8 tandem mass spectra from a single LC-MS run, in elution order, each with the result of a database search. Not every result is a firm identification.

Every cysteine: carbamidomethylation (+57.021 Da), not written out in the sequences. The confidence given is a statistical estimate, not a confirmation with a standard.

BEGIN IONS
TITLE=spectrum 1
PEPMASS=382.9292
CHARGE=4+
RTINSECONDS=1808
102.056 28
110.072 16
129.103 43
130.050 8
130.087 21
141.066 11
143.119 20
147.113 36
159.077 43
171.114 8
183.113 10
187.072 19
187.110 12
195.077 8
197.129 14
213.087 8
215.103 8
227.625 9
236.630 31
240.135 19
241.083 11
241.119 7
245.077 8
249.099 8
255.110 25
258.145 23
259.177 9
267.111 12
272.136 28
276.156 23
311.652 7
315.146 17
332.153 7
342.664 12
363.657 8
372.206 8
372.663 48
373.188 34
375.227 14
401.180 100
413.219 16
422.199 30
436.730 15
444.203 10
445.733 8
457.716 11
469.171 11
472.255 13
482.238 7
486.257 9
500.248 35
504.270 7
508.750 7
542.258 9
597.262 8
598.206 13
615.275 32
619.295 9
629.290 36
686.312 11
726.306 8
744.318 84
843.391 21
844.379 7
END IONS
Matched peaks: 147.113 (y1 +K), 276.156 (y2 +E), 413.219 (y3 +H), 542.258 (y4 +E), 629.290 (y5 +S), 315.146 (y5++), 744.318 (y6 +D), 372.663 (y6++), 843.391 (y7 +V), 422.199 (y7++), 457.716 (y8++ +A), 272.136 (b2 +DR), 401.180 (b3 +E), 500.248 (b4 +V), 615.275 (b5 +N[+0.9840]), 686.312 (b6 +A), 129.103 (y1-H2O), 130.087 (y1-NH3), 258.145 (y2-H2O), 726.306 (y6-H2O), 363.657 (y6-H2O++), 255.110 (b2-NH3), 482.238 (b4-H2O), 597.262 (b5-H2O), 373.188 (a3), 472.255 (a4), 143.119 (internal-AV-CO), 159.077 (internal-N[+0.9840]A-CO), 171.114 (internal-AV), 187.072 (internal-N[+0.9840]A), 187.110 (internal-VN[+0.9840]-CO), 215.103 (internal-VN[+0.9840]), 249.099 (internal-EH-H2O), 267.111 (internal-EH), 469.171 (internal-DSEH), 102.056 (Imm-E), 110.072 (Imm-H)
Best match: DREVN[+0.9840]AVDSEHEK (prob. 99%)
Bonds covered: 11 of 12
Source protein: Insulin-degrading enzyme (IDE, P14735)
Observed mass: 1527.688 Da

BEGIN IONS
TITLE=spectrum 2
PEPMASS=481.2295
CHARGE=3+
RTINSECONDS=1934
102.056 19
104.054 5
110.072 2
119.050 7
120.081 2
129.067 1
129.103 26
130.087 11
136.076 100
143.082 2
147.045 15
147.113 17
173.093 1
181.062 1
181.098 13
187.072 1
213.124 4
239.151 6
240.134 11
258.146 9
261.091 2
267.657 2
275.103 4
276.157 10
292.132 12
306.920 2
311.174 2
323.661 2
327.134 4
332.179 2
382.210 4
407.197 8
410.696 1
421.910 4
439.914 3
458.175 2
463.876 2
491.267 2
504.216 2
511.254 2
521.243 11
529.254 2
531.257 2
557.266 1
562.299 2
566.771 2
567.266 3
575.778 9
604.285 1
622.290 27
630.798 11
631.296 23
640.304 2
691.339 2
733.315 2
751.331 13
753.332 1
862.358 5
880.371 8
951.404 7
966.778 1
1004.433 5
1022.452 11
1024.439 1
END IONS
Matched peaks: 147.113 (y1 +K), 276.157 (y2 +E), 407.197 (y3 +M), 521.243 (y4 +N), 622.290 (y5 +T), 751.331 (y6 +E), 880.371 (y7 +E), 951.404 (y8 +A), 1022.452 (y9 +A), 575.778 (y10++ +K), 292.132 (b2 +YQ), 491.267 (b4 +KA), 562.299 (b5 +A), 691.339 (b6 +E), 410.696 (b7++ +E), 129.103 (y1-H2O), 130.087 (y1-NH3), 258.146 (y2-H2O), 504.216 (y4-NH3), 604.285 (y5-H2O), 733.315 (y6-H2O), 862.358 (y7-H2O), 1004.433 (y9-H2O), 566.771 (y10-H2O++), 567.266 (y10-NH3++), 630.798 (y11-H2O++), 631.296 (y11-NH3++), 275.103 (b2-NH3), 143.082 (internal-AA), 261.091 (internal-ME), 102.056 (Imm-E), 104.054 (Imm-M), 136.076 (Imm-Y)
Best match: YQKAAEETNMEK (prob. 99%)
Bonds covered: 10 of 11
Source protein: LIM domain and actin-binding protein 1 (LIMA1, Q9UHB6)
Observed mass: 1440.667 Da

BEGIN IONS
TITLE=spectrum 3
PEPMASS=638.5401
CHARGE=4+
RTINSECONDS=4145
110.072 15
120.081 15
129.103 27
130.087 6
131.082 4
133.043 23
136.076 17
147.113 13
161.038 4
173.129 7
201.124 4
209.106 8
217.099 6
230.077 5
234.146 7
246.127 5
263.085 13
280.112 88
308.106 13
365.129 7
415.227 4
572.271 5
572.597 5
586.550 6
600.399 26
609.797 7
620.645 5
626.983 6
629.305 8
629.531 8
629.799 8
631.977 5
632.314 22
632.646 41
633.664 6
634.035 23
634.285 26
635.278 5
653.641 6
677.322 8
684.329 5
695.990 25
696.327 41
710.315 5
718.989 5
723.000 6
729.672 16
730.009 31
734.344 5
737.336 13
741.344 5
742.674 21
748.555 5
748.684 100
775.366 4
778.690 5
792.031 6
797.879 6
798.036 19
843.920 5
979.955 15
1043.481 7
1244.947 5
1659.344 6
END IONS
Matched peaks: 147.113 (y1 +K), 234.146 (y2 +S), 572.597 (y14+++), 1043.481 (y19++), 695.990 (y19+++), 729.672 (y20+++ +T), 748.684 (y21+++ +G), 308.106 (b2 +CF), 365.129 (b3 +G), 718.989 (b20+++), 129.103 (y1-H2O), 130.087 (y1-NH3), 133.043 (a1), 280.112 (a2), 634.035 (prec-H2O++++), 634.285 (prec-NH3++++), 120.081 (Imm-F), 136.076 (Imm-Y), 696.327 (y19+++ 13C), 730.009 (y20+++ 13C)
Best match: CFGTGAAGNRTSPQEGERYN[+0.9840]YSK (prob. 35%); or CFGTGAAGN[+0.9840]RTSPQEGERYNYSK (prob. 35%); or CFGTGAAGNRTSPQ[+0.9840]EGERYNYSK (prob. 15%)
The peaks do not settle the modification site.
Source protein: DNA-dependent protein kinase catalytic subunit (PRKDC, P78527)
Observed mass: 2550.131 Da

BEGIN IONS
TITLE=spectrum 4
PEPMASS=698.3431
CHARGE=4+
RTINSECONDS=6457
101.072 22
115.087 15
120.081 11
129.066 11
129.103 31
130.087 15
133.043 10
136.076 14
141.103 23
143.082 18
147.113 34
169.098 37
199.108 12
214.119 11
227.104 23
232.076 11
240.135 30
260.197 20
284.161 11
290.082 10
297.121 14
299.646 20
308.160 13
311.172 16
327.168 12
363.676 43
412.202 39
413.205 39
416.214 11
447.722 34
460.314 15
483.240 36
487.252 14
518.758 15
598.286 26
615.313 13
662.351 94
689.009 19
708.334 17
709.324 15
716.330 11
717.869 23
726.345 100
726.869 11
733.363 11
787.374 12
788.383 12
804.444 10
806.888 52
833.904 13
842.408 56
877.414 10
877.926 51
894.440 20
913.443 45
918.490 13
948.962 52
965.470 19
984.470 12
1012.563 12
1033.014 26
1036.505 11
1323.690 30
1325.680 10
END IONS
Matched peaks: 147.113 (y1 +K), 260.197 (y2 +L), 460.314 (y4 +SI), 804.444 (y7 +QSE), 1323.690 (y12), 662.351 (y12++), 726.869 (y13++ +E), 806.888 (y14++ +C), 842.408 (y15++ +A), 877.926 (y16++ +A), 913.443 (y17++ +A), 948.962 (y18++ +A), 984.470 (y19++ +A), 1033.014 (y20++ +P), 689.009 (y20+++), 284.161 (b3 +PSV), 413.205 (b4 +E), 598.286 (b6 +GQ), 726.345 (b7 +Q), 894.440 (b9 +PA), 965.470 (b10 +A), 1036.505 (b11 +A), 129.103 (y1-H2O), 130.087 (y1-NH3), 717.869 (y13-H2O++), 833.904 (y15-NH3++), 708.334 (b7-H2O), 709.324 (b7-NH3), 877.414 (b9-NH3), 115.087 (internal-AA-CO), 141.103 (internal-PA-CO), 143.082 (internal-AA), 169.098 (internal-PA), 199.108 (internal-EP-CO), 214.119 (internal-AAA), 227.104 (internal-EP), 232.076 (internal-AC), 240.135 (internal-PAA), 290.082 (internal-CE), 311.172 (internal-PAAA), 101.072 (Imm-Q), 133.043 (Imm-C(cam))
Best match: PSVEGQQPAAAAACEPVDHAQSESILK (prob. 99%)
Bonds covered: 16 of 26
Source protein: Inverted formin-2 (INF2, Q27J81)
Observed mass: 2789.343 Da

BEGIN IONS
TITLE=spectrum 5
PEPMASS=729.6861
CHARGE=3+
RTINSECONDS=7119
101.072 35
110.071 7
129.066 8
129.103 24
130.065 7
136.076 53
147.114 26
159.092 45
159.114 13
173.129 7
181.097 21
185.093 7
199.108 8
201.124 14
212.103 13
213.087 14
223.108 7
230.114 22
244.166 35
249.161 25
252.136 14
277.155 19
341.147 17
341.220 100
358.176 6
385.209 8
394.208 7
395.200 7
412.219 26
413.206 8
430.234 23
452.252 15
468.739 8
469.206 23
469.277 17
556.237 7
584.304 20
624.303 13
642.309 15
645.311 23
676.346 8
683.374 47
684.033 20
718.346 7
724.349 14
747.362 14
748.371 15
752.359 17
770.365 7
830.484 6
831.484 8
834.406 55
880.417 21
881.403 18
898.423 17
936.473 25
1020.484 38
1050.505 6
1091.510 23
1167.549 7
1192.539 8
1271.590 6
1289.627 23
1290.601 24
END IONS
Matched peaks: 147.114 (y1 +K), 244.166 (y2 +P), 341.220 (y3 +P), 469.277 (y4 +Q), 584.304 (y5 +D), 747.362 (y6 +Y), 834.406 (y7 +S), 1020.484 (y8 +W), 1091.510 (y9 +A), 1289.627 (y11 +PT), 645.311 (y11++), 230.114 (b2 +QT), 430.234 (b4 +LS), 642.309 (b6 +PD), 770.365 (b7 +Q), 898.423 (b8 +Q), 1167.549 (b11 +PTA), 129.103 (y1-H2O), 452.252 (y4-NH3), 1271.590 (y11-H2O), 212.103 (b2-H2O), 213.087 (b2-NH3), 412.219 (b4-H2O), 413.206 (b4-NH3), 624.303 (b6-H2O), 752.359 (b7-H2O), 880.417 (b8-H2O), 881.403 (b8-NH3), 101.072 (a1), 173.129 (internal-LS-CO), 181.097 (internal-PT-H2O), 185.093 (internal-SP), 199.108 (internal-PT), 201.124 (internal-LS), 341.147 (internal-PDQ), 469.206 (internal-PDQQ), 136.076 (Imm-Y), 159.092 (Imm-W)
Best match: QTLSPDQQPTAWSYDQPPK (prob. 99%)
Bonds covered: 14 of 18
Source protein: Phosphatidylinositol 3,4,5-trisphosphate 5-phosphatase 1 (INPP5D, Q92835)
Observed mass: 2186.036 Da

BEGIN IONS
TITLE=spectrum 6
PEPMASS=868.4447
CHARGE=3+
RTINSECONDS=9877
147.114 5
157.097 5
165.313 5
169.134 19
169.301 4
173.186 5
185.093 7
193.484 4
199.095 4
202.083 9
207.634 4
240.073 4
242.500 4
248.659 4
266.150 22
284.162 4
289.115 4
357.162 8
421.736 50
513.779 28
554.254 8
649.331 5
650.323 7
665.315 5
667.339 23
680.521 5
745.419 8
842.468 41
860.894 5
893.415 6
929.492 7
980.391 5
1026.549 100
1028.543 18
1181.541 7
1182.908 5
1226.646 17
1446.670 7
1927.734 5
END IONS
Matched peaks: 147.114 (y1 +K), 745.419 (y7), 842.468 (y8 +P), 421.736 (y8++), 929.492 (y9 +S), 1026.549 (y10 +P), 513.779 (y10++), 1226.646 (y12 +SL), 202.083 (b2 +SN), 289.115 (b3 +S), 554.254 (b6 +PPA), 667.339 (b7 +L), 1181.541 (b12), 649.331 (b7-H2O), 650.323 (b7-NH3), 1446.670 (b15-H2O), 157.097 (internal-SP-CO), 185.093 (internal-SP), 266.150 (internal-PPA), 284.162 (internal-PVS), 357.162 (internal-CPV)
Best match: SNSPPALGPEACPVSLPSPPEASTLK (prob. 90%)
Bonds covered: 11 of 25
Source protein: Sharpin (SHARPIN, Q9H0F6)
Observed mass: 2602.312 Da

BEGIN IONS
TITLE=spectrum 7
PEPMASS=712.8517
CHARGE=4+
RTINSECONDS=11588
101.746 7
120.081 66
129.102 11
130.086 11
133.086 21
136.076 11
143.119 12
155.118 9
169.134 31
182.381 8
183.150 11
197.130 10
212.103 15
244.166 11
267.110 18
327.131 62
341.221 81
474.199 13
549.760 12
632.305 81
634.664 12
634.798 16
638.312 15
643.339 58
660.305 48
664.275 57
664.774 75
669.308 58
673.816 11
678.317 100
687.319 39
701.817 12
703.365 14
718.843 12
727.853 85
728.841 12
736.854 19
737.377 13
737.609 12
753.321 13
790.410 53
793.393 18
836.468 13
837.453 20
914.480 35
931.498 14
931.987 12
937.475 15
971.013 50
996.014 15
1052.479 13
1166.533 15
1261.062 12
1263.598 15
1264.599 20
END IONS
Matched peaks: 244.166 (y2 +PK), 341.221 (y3 +P), 643.339 (y6 +STN), 790.410 (y7 +F), 937.475 (y8 +F), 1166.533 (y10 +ND), 1263.598 (y11 +P), 632.305 (y11++), 267.110 (b2 +EH), 549.760 (b10++), 687.319 (b13++ +TSS), 736.854 (b14++ +V), 793.393 (b15++ +L), 129.102 (y1-H2O), 130.086 (y1-NH3), 634.798 (b12-H2O++), 678.317 (b13-H2O++), 727.853 (b14-H2O++), 212.103 (internal-PN), 327.131 (internal-PND), 474.199 (internal-PNDF), 120.081 (Imm-F), 1264.599 (y11 13C)
Best match: EHSVSSSREVTSSVLPNDFFSTNPPK (prob. 90%)
Bonds covered: 11 of 25
Source protein: Zinc finger protein 830 (ZNF830, Q96NB3)
Observed mass: 2847.378 Da

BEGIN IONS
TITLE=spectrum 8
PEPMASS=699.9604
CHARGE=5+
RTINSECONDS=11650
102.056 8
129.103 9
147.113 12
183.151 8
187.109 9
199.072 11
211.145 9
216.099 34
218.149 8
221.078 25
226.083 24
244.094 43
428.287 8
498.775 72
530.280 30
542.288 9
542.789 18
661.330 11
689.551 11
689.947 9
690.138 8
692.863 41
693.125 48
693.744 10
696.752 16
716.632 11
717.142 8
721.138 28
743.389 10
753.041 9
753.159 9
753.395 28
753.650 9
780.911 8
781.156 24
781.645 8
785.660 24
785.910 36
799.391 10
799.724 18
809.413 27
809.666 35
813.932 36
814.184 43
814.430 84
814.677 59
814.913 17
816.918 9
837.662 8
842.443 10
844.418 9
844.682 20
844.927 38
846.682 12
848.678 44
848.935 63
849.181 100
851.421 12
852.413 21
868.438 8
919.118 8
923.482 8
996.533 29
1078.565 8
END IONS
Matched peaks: 147.113 (y1 +K), 218.149 (y2 +A), 428.287 (y4 +PI), 743.389 (y7 +EDA), 996.533 (y10 +PGV), 498.775 (y10++), 542.288 (y11++ +S), 842.443 (y24+++), 244.094 (b2 +NE), 129.103 (y1-H2O), 226.083 (b2-H2O), 852.413 (b15-H2O++), 216.099 (a2), 102.056 (Imm-E)
Best match: NENEEILERPAQLANARETPHSPGVEDAPIAK (prob. 90%)
Bonds covered: 8 of 31
Source protein: LIM domain and actin-binding protein 1 (LIMA1, Q9UHB6)
Observed mass: 3494.766 Da

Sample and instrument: In terms of species, the sample is from Homo sapiens. Protease for the digest: trypsin. Fragmentation method: HCD.